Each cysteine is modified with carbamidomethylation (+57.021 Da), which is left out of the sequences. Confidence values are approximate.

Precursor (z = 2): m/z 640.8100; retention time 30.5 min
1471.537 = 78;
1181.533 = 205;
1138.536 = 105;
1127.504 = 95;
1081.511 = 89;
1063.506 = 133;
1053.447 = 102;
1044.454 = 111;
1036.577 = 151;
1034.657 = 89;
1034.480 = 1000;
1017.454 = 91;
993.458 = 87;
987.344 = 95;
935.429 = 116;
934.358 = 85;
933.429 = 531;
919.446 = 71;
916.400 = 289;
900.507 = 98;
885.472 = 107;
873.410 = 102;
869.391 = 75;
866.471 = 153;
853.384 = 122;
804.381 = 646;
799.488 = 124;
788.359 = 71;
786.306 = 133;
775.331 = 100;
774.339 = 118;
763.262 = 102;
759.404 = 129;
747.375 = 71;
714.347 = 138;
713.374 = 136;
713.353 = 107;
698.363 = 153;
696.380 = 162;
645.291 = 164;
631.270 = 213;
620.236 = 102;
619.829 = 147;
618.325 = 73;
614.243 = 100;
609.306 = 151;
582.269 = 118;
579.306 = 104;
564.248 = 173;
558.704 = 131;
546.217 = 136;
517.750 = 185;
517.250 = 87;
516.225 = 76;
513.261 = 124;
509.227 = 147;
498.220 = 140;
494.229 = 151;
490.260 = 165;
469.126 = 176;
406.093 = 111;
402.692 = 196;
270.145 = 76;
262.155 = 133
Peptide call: VFTEGEQSLDR, 0.99
Mods: none
Calculated monoisotopic mass: 1279.6044 Da
Mass error: +0.8 ppm
Cleavages seen: 7 of 10
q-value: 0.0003
From protein: Neural cell adhesion molecule 1a (ncam1a, A0A8C9YNV8)
Position in protein: 335-345
Neutral mass: 1279.605 Da
Stretches of unproven order: S8-R11
Fragment matches: 402.69 (y7^2) | 490.26 (y4) | 509.23 (y9-NH3^2) | 517.75 (y9^2) | 582.27 (y10-H2O^2) | 618.33 (y5) | 645.29 (b6-H2O) | 747.38 (y6) | 774.34 (b7-NH3) | 804.38 (y7) | 916.40 (y8-NH3) | 933.43 (y8) | 1017.45 (y9-NH3) | 1034.48 (y9) | 1181.53 (y10)

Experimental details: Digest: trypsin. The mass spectrometer was timsTOF Pro.